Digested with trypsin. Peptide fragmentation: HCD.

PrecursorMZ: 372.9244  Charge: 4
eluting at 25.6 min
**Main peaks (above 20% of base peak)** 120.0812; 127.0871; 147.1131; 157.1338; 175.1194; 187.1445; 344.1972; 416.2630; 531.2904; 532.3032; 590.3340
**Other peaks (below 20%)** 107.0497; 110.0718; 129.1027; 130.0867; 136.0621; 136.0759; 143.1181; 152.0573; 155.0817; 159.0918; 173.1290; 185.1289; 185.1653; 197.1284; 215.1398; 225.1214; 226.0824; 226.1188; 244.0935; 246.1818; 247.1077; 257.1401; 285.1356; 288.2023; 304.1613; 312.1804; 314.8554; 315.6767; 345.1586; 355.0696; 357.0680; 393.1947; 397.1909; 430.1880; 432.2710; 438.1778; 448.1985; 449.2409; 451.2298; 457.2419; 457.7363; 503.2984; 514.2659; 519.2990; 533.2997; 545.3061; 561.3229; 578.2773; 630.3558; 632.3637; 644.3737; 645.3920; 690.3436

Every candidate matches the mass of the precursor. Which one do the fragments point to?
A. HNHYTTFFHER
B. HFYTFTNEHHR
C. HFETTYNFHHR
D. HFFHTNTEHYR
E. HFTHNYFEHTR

Answer: B
Match counts for b and y ions: 2 for A, 8 for B, 5 for C, 2 for D and 2 for E.

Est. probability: 0.99
Identified fragments:
ion	m/z
immonium F	120.0812
y1	175.1194
immonium Y	136.0759
immonium H	110.0718
b3-H2O	430.1880
b2	285.1356
y6 2+	397.1909
y2	312.1804
a2	257.1401
y3	449.2409
y3 2+	225.1214
y4	578.2773
b3	448.1985